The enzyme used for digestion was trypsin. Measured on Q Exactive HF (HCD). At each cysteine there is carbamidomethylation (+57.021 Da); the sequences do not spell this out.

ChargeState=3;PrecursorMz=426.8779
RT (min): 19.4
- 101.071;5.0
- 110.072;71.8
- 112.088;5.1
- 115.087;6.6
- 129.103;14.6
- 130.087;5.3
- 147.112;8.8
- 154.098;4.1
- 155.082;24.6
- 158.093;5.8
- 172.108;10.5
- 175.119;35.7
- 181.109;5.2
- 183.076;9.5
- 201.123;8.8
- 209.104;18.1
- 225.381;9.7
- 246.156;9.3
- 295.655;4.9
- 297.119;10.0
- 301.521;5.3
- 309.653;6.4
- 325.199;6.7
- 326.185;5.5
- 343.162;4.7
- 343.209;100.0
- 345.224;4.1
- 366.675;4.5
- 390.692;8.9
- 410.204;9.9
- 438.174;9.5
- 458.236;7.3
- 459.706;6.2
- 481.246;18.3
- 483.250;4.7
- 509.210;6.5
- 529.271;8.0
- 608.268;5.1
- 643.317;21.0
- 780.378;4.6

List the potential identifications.
QADLAHNADPAR, probability 0.99

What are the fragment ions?
175.119 = y1, 246.156 = y2, 343.209 = y3, 172.108 = y3++, 458.236 = y4, 529.271 = y5, 643.317 = y6, 780.378 = y7, 390.692 = y7++, 158.093 = y1-NH3, 325.199 = y3-H2O, 326.185 = y3-NH3, 183.076 = b2-NH3, 297.119 = b3-H2O, 410.204 = b4-H2O, 481.246 = b5-H2O, 309.653 = b6-H2O++, 366.675 = b7-H2O++, 459.706 = b9-H2O++, 101.071 = a1, 181.109 = AH-CO internal, 209.104 = AH internal, 438.174 = HNAD internal, 110.072 = imm(H), 112.088 = imm(R-NH3)

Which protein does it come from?
HD domain-containing protein (OGH68_11955, A0ABY6I558), residues 112 to 123.

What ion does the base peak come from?
m/z: 343.209 | Ion: y3 | Description: the last 3 residues (PAR), charge 1+

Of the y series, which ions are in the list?
y1, y2, y3, y4, y5, y6 and y7.